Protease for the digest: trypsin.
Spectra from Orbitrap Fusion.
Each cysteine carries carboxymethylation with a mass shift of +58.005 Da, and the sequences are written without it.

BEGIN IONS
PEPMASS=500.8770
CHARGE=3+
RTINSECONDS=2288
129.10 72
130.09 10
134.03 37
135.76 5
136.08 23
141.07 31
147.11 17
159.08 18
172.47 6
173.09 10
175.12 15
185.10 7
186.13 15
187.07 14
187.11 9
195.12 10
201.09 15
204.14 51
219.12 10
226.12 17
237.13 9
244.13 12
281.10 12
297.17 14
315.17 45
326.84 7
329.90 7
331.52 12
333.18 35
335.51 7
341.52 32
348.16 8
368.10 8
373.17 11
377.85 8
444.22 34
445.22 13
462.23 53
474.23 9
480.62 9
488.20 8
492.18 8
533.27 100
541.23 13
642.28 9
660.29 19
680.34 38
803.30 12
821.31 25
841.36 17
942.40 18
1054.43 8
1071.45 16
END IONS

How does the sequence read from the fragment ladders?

The precursor has m/z 500.8770 and charge 3+, which gives a neutral mass of 1499.609 Da.

y fragments, read from the C-terminus, starting with one water and one proton (19.018):
y1 147.11: +128.09 = K
y2 204.14: +57.03 = G
y3 333.18: +129.04 = E
y4 462.23: +129.05 = E
y5 533.27: +71.04 = A
y6 680.34: +147.07 = F
y7 841.36: +161.02 = C(+58.01)
y8 942.40: +101.04 = T
y9 1071.45: +129.05 = E
Intact peptide (MH+) less the final y ion: 429.17 = an open gap

b series | from N-terminus | start H+ (1.007):
b 187.07: +186.06 = a gap that could be W, or A + D, or E + G
b 660.29: +473.22 = an open gap
b 821.31: +161.02 = C(+58.01)

Given the precursor mass, the b ion at 187.07 and the y ion at 1071.45 break bonds that are 243.10 apart: a gap that could be D + K, or D + Q, or E + N, or G + W

Reading, N- to C-terminus: [186.06][243.10]ETCFAEEGK (unresolved stretches are given as masses).

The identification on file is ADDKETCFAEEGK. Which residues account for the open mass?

186.06 Da is AD, whose residues add up to 186.064.
243.10 Da is DK, whose residues add up to 243.122.
Whole peptide: calculated 1499.609 Da, measured 1499.609.

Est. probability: 0.99
Marked peaks:
129.10,y1-H2O
130.09,y1-NH3
147.11,y1
159.08,a2
173.09,internal AE-CO
186.13,y2-H2O
187.07,b2
187.11,y2-NH3
201.09,internal AE
204.14,y2
219.12,internal FA
244.13,internal DK
315.17,y3-H2O
333.18,y3
444.22,y4-H2O
462.23,y4
474.23,internal DKET
488.20,internal DDKE
533.27,y5
541.23,b5-H2O
642.28,b6-H2O
660.29,b6
680.34,y6
803.30,b7-H2O
821.31,b7
841.36,y7
942.40,y8
1071.45,y9